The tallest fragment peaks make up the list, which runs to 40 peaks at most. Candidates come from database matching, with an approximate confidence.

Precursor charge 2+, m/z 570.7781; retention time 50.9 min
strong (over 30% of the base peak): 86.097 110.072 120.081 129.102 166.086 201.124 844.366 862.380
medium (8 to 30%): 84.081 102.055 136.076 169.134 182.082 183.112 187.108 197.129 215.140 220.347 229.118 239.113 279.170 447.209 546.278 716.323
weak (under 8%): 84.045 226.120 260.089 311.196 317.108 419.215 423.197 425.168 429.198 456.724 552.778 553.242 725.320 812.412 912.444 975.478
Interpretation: HTAHVGSGDLF (confident)
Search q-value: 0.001; Measured neutral mass: 1139.542 Da
Annotation: 86.097 (imm. L/I); 110.072 (imm. H); 120.081 (imm. F); 166.086 (y1); 201.124 (int DL-CO); 229.118 (int DL); 239.113 (b2); 260.089 (int SGD); 279.170 (y2); 317.108 (int GSGD); 419.215 (a4); 429.198 (b4-H2O); 447.209 (b4); 546.278 (b5); 844.366 (b9-H2O); 862.380 (b9)

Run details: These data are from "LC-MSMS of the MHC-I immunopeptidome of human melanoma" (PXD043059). The sample under study is from Homo sapiens. Protease: none. Instrument of acquisition: orbitrap.